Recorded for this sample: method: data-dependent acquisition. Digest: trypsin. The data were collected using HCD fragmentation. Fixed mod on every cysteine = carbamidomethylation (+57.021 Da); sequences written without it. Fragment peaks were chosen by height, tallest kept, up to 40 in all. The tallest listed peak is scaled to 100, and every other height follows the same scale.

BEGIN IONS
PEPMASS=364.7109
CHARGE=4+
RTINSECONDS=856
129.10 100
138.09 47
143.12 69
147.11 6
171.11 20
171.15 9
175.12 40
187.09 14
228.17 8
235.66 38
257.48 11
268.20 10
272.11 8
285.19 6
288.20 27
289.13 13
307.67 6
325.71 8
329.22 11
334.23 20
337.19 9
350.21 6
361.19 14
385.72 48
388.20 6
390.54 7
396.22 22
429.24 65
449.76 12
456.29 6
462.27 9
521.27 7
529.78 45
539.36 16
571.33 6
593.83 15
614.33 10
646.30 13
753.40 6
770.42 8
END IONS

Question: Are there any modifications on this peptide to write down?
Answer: No, none to report.

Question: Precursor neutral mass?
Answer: The expression (m/z − 1.00728) × 4 evaluates to 1454.814 Da.

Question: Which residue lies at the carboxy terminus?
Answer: R, that is, arginine.

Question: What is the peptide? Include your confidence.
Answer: AVVKCKPTSPGRR
Confidence in the match: 0.99
Close rivals: -

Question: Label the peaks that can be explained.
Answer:
a2: 143.12
b2: 171.11
y1: 175.12
internal VK: 228.17
y7+++: 257.48
internal KC: 289.13
y6++: 337.19
y7++: 385.72
internal VKC: 388.20
y10+++: 396.22
y11+++: 429.24
y8++: 449.76
y12+++: 462.27
y9++: 529.78
y10++: 593.83
y7-NH3: 753.40
y7: 770.42

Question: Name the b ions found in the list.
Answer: b2.

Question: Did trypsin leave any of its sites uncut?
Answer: Uncut after K4 and R12; total 2.

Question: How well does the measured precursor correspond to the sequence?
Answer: That is an error of +0.3 ppm, since the calculated m/z is 364.7108.

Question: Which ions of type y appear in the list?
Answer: y1, y6, y7, y8, y9, y10, y11 and y12.